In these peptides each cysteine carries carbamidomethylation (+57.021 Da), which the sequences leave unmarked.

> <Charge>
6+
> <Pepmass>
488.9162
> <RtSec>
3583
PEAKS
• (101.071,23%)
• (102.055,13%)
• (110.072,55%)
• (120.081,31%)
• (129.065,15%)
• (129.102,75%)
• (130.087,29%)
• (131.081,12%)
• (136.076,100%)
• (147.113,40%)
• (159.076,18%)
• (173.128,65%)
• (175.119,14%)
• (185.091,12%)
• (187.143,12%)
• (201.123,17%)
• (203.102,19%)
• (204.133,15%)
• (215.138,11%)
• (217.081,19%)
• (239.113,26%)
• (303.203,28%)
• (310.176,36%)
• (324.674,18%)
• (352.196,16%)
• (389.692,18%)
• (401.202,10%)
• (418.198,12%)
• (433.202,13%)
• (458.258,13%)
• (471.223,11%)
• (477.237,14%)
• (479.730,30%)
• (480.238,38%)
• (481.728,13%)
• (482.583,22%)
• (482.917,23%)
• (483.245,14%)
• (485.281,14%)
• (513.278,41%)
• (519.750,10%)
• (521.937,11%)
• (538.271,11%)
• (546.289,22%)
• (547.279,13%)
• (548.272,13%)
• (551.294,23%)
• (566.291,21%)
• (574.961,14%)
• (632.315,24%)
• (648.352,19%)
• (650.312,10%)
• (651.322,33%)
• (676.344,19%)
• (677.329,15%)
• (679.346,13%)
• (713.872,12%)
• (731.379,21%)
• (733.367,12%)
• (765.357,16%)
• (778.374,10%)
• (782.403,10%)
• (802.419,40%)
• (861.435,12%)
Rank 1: VREQYTTVTEGTHIERPENQHIYK
Estimated probability: 0.90
Molecular formula: C127H198N38O42
Mass error: +0.3 ppm
Bond coverage: 9 of 23
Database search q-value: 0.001
From protein: Gamma-sarcoglycan (Sgcg, P82348)
Neutral mass: 2927.454 Da
Residues whose order the peaks leave open: V1-Q4, T6-V8, T9-E10, G11-T12, I14-E18, N19-I22
Peak identities: imm Q (101.071), imm E (102.055), imm H (110.072), b(2)-NH3++ (120.081), y(1)-H2O (129.102), y(1)-NH3 (130.087), imm Y (136.076), y(1) (147.113), y(2) (310.176), a(4) (485.281), b(4) (513.278), y(12)+++ (521.937), y(16)+++ (651.322), b(5) (676.344), y(11)++ (713.872), y(12)++ (782.403), y(6) (802.419), y(14)++ (861.435)
Probably co-isolated: THLQAQAASEIAVGHQYK (4+), giving b(2) (239.113), b(3) (352.196), b(5) (551.294), y(5) (632.315), b(6) (679.346), y(6) (731.379)

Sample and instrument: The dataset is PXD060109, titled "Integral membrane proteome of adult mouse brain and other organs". The sample was obtained from Mus musculus. Digestion of the proteins employed trypsin.